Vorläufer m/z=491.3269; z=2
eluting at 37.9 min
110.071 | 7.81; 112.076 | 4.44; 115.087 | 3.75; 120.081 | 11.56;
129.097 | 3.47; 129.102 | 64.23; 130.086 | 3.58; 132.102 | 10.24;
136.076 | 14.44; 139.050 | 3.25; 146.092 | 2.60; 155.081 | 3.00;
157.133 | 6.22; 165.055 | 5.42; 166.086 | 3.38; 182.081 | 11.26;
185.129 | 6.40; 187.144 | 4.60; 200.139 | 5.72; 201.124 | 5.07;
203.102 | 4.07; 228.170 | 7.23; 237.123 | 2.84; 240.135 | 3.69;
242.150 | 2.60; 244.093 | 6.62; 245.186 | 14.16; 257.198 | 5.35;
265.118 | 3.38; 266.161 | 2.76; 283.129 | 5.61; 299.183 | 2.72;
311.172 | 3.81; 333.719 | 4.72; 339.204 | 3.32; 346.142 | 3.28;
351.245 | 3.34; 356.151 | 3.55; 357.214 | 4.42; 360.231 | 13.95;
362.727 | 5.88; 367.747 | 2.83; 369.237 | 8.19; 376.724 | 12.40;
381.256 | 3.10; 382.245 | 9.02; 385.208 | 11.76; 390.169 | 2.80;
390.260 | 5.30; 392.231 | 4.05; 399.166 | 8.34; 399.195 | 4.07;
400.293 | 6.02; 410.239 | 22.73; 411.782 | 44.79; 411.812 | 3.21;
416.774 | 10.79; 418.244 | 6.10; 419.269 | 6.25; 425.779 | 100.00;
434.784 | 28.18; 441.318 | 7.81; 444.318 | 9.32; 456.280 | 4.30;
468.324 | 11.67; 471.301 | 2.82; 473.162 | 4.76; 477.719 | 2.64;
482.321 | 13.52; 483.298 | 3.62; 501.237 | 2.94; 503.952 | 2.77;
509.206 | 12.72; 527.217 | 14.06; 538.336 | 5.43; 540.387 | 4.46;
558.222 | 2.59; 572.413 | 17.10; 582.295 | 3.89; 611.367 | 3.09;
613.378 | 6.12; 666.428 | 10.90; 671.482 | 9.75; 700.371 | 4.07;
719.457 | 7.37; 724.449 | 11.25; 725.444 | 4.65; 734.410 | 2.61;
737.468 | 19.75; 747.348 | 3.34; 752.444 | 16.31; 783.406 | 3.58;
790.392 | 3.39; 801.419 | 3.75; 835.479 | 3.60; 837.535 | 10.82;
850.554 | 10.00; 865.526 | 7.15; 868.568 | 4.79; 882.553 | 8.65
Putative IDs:
* [Gln->pyro-Glu]-QAKVKKALL | 0.99
PTMs: cyclisation to pyroglutamate on the N-terminus | Elemental formula: C46H84N12O11 | Calculated mass: 980.6383 Da | Precursor error: +1.0 ppm | Matched intensity: 37%
Labelled peaks:
- y1, 132.102
- y2, 245.186
- y4, 444.318
- y5, 572.413
- y6, 671.482
- y7^2+, 400.293
- b3, 311.172
- b4, 410.239
- b5, 538.336
- b6, 666.428
- b6^2+, 333.719
- b7, 737.468
- b7^2+, 369.237
- b8, 850.554
- b8^2+, 425.779
- b4-H2O, 392.231
- b7-H2O, 719.457
- b7-H2O^2+, 360.231
- b8-H2O^2+, 416.774
- a2, 155.081
- a4, 382.245
- precursor-H2O^2+, 482.321
- int KKAL, 441.318

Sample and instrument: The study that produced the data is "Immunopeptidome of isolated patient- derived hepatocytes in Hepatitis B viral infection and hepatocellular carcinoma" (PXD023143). Sample source (organism): Homo sapiens. Sample details: extract: HLA-I bound peptides (immunoprecipitation). Protease treatment was omitted before the peptides were measured. Fragmentation by HCD; spectra measured on Orbitrap Fusion Lumos.